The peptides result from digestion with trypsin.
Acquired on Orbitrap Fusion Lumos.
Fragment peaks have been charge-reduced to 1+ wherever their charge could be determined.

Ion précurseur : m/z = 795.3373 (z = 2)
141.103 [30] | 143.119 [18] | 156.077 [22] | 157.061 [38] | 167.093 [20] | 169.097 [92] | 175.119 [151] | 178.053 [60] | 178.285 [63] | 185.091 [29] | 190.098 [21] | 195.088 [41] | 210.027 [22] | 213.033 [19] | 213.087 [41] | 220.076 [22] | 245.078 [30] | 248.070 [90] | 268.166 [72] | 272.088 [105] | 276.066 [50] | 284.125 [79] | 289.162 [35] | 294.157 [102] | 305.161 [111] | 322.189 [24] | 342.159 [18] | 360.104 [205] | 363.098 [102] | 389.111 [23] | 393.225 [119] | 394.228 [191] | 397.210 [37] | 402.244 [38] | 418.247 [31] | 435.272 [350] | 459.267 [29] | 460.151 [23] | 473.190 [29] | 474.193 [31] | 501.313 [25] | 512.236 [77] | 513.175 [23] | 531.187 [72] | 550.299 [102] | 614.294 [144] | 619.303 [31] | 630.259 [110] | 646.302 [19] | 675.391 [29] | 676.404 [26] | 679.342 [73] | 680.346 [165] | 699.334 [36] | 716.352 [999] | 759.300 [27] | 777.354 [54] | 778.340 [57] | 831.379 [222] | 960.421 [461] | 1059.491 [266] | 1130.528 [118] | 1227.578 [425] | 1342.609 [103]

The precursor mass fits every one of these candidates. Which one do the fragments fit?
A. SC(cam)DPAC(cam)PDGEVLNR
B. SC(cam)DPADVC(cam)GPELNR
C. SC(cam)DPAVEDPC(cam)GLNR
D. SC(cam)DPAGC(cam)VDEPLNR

(C)
Tally of matched b and y ions: 13 for A, 12 for B, 19 for C and 12 for D.

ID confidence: 0.99
Ions assigned: 716.352: y6, 960.421: y8, 1227.578: y11, 1059.491: y9, 831.379: y7, 175.119: y1, 614.294: y11++, 1130.528: y10, 630.259: b6, 1342.609: y12, 363.098: b3, 169.097: internal-PA, 248.070: b2, 284.125: internal-DPA, 512.236: internal-PAVED, 268.166: internal-PAV, 531.187: b5, 276.066: internal-C(cam)D, 213.087: internal-DP, 402.244: y3, 397.210: internal-PAVE, 289.162: y2, 619.303: y5, 141.103: internal-PA-CO, 245.078: internal-ED, 459.267: y4, 185.091: internal-DP-CO, 759.300: b7, 460.151: b4, 513.175: b5-H2O, 220.076: a2